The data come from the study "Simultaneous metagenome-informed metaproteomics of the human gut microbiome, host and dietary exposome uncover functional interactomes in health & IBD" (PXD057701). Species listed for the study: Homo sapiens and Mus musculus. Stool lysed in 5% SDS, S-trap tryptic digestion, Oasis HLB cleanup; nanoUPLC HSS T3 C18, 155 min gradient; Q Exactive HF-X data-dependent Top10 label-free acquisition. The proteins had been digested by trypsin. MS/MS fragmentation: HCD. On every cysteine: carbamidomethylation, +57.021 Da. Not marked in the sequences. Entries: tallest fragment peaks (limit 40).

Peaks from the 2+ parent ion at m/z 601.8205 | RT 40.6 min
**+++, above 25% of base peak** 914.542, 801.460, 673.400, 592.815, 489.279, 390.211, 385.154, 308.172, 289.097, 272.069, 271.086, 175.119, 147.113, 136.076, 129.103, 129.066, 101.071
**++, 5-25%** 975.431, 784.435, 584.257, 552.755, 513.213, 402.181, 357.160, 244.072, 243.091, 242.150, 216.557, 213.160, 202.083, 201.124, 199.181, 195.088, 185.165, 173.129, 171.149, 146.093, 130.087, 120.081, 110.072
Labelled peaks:
592.815	parent-H2O^2+
801.460	y7
673.400	y6
489.279	y4
914.542	y8
272.069	b2-NH3
289.097	b2
175.119	y1
390.211	y3
271.086	b2-H2O
101.071	a1
385.154	b3-NH3
242.150	internal IQ
784.435	y7-NH3
185.165	internal IV-CO
402.181	b3
513.213	b4-NH3
201.124	internal VT
213.160	internal IV
173.129	internal VT-CO
Likeliest peptide: QCIQAIVTNR 0.99
Mods: only the fixed ones
Molecular formula: C49H87N17O16S
Calculated mass: 1201.6237 Da
Error: +2.2 ppm
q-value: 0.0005
Protein's organism: Mus musculus
Residues whose order the peaks leave open: Q1-C2, A5-I6, T8-N9